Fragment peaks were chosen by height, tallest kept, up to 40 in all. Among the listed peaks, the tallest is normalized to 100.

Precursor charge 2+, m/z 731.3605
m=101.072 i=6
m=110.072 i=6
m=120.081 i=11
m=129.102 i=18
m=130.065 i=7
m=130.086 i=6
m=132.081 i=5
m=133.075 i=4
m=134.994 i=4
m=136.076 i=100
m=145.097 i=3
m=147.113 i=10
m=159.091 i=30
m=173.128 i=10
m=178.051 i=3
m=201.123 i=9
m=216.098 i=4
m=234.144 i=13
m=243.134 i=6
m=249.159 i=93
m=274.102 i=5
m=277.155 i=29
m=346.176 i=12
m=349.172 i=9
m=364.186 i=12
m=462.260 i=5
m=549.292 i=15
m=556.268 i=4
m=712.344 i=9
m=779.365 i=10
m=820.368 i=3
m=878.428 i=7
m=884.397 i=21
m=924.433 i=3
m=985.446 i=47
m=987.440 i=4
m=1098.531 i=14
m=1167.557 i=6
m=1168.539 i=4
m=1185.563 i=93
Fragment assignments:
- y(1), 147.113
- y(2), 234.144
- y(3), 349.172
- y(4), 462.260
- y(5), 549.292
- y(7), 884.397
- y(8), 985.446
- y(9), 1098.531
- y(10), 1185.563
- b(2), 277.155
- b(3), 364.186
- y(1)-18, 129.102
- y(1)-17, 130.086
- y(10)-18, 1167.557
- y(10)-17, 1168.539
- b(3)-18, 346.176
- a(2), 249.159
- int. LS-28, 173.128
- int. LS, 201.123
- int. TD[Carbamidomethyl], 274.102
- imm. Y, 136.076
Match: YLSLTD[Carbamidomethyl]YSLDSK
Estimated confidence: fair, 75%

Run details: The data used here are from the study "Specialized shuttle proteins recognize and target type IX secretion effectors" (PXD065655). The sample material stems from Flavobacterium johnsoniae. Recorded for this sample: strain: CJ1827 (streptomycin-resistant derivative of ATCC 17061); material: cell lysate; medium: Casitone Yeast Extract (CYE); extract: anti-GFP co-immunoprecipitation after DSSO cross-linking. Proteolysis was carried out with trypsin. Instrument for these spectra: Q Exactive Plus. Processing: isotope clusters collapsed and converted to charge 1; other peaks left as measured.